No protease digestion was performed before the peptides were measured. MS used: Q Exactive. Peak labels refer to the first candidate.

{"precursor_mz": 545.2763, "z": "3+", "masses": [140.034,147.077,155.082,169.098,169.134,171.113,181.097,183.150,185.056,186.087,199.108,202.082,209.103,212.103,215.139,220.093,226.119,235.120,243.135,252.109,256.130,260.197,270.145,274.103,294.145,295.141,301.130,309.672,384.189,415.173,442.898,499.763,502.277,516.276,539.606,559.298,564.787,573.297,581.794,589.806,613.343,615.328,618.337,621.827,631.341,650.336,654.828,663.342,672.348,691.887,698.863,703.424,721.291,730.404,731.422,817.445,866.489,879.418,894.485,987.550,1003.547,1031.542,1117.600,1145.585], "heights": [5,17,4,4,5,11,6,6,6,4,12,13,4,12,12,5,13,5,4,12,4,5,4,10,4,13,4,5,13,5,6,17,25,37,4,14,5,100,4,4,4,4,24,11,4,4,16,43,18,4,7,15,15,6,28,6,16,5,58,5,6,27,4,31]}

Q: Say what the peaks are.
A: 171.113: int PT-CO, 181.097: int PT-H2O, 186.087: int AN, 199.108: int PT, 202.082: y2-H2O, 212.103: int NP, 220.093: y2, 252.109: int HN, 270.145: int PTA, 274.103: y3-NH3, 301.130: int YH, 309.672: b5++, 384.189: int NPTA, 415.173: int YHN, 516.276: b8++, 564.787: b9-NH3++, 573.297: b9++, 618.337: b5, 621.827: b10++, 663.342: b11-H2O++, 672.348: b11++, 698.863: b12-H2O++, 703.424: a6, 731.422: b6, 866.489: a7, 894.485: b7, 1003.547: a8, 1031.542: b8, 1145.585: b9

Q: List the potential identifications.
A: FSRVQIYHNPTANS, probability 99%

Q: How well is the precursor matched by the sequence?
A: Expected m/z 545.2742; deviation +3.8 ppm.

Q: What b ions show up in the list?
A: b5, b6, b7, b8, b9, b10 and b11.

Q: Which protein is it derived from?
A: Vasodilator-stimulated phosphoprotein (Vasp, P70460, Mus musculus), residues 33 to 46.